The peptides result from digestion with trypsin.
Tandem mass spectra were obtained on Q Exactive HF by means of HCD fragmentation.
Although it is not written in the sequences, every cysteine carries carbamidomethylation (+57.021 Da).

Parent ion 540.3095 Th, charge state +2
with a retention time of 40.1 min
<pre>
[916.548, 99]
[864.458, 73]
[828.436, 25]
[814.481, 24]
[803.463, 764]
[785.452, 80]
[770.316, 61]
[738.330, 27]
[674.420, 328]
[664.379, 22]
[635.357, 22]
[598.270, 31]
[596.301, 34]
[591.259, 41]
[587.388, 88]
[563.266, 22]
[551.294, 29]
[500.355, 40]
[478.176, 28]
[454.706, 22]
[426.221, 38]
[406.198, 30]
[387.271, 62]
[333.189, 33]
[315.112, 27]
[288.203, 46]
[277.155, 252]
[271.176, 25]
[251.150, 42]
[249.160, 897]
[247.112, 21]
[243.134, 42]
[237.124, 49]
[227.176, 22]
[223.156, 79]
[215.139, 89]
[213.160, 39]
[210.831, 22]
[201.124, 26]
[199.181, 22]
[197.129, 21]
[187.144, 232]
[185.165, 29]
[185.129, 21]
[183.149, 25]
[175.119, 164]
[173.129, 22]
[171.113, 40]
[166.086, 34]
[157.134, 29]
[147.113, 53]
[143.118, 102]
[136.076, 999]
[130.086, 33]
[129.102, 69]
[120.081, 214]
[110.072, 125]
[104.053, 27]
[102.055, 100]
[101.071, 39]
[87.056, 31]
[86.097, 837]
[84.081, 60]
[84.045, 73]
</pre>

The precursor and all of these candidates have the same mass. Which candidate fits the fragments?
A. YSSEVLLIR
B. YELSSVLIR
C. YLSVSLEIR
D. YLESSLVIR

(D)
Matched b and y ion counts: 3 for A, 7 for B, 5 for C and 10 for D.

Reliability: very strong, 99%
Annotation: 84.045 imm E-H2O | 86.097 imm L/I | 102.055 imm E | 136.076 imm Y | 173.129 int. SL-CO | 175.119 y1 | 185.165 int. LV-CO | 201.124 int. SL | 213.160 int. LV | 215.139 int. LE-CO | 243.134 int. LE | 249.160 a2 | 271.176 y2-NH3 | 277.155 b2 | 288.203 y2 | 387.271 y3 | 406.198 b3 | 500.355 y4 | 587.388 y5 | 674.420 y6 | 785.452 y7-H2O | 803.463 y7 | 916.548 y8